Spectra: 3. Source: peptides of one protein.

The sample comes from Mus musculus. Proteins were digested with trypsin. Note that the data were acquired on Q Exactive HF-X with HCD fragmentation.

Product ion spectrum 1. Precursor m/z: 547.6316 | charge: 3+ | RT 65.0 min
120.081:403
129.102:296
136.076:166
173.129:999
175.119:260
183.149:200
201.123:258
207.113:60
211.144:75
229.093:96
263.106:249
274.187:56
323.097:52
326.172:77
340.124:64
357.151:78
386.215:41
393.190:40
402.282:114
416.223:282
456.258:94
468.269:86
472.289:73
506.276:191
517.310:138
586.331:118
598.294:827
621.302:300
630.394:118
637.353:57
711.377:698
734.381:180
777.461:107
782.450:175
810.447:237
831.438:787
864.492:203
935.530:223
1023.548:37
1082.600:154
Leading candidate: RASAPDLVPLDLSMR 0.99
Peak assignments:
int LS-CO: 173.129
b6+: 598.294
y7+: 831.438
b7+: 711.377
y5+: 621.302
y7++: 416.223
y1+: 175.119
int LS: 201.123
b8+: 810.447
int PL-CO: 183.149
y4+: 506.276
y6+: 734.381
a8+: 782.450
int PDL: 326.172
int PL: 211.144
b4+: 386.215
y3+: 393.190

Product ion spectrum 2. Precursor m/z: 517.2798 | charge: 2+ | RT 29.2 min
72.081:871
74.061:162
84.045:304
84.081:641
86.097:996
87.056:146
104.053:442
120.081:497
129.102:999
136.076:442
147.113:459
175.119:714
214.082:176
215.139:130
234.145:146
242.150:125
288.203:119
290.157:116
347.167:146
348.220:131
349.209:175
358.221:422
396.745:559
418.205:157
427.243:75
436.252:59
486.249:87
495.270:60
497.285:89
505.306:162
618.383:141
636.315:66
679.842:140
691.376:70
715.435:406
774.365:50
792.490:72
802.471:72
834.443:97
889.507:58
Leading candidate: GSSSPLGVTTK 0.99
Peak assignments:
y1-H2O+: 129.102
L/I immonium: 86.097
V immonium: 72.081
K-NH3 immonium: 84.081
y1+: 147.113
y7++: 358.221
y7+: 715.435
b3-H2O+: 214.082
y3+: 349.209
T immonium: 74.061
y5+: 505.306
y6+: 618.383
y8+: 802.471
y9-H2O++: 436.252
y9+: 889.507

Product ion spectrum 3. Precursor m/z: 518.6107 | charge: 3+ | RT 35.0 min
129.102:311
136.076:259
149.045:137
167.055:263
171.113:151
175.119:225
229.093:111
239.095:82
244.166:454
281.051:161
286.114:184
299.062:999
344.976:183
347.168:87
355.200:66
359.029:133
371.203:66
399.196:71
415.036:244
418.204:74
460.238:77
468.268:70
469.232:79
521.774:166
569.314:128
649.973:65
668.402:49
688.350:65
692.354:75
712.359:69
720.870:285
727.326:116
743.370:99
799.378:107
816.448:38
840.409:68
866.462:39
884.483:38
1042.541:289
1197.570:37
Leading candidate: LGNNLPEKDISEPK 0.99
Peak assignments:
y2+: 244.166
y1-H2O+: 129.102
y9+: 1042.541
y13++: 720.870
int GNN: 286.114
y9++: 521.774
b2+: 171.113
y10-H2O++: 569.314
y4+: 460.238
y12++: 692.354
b4+: 399.196
y13-NH3++: 712.359
y3-H2O+: 355.200
a4+: 371.203
y6+: 688.350
y7+: 816.448

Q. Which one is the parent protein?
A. Zinc finger protein 516 (Znf516, Q7TSH3).

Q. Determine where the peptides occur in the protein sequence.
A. LGNNLPEKDISEPK (617-630), RASAPDLVPLDLSMR (718-732), GSSSPLGVTTK (842-852).

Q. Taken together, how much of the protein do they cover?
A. Coverage 3% (40/1157 residues).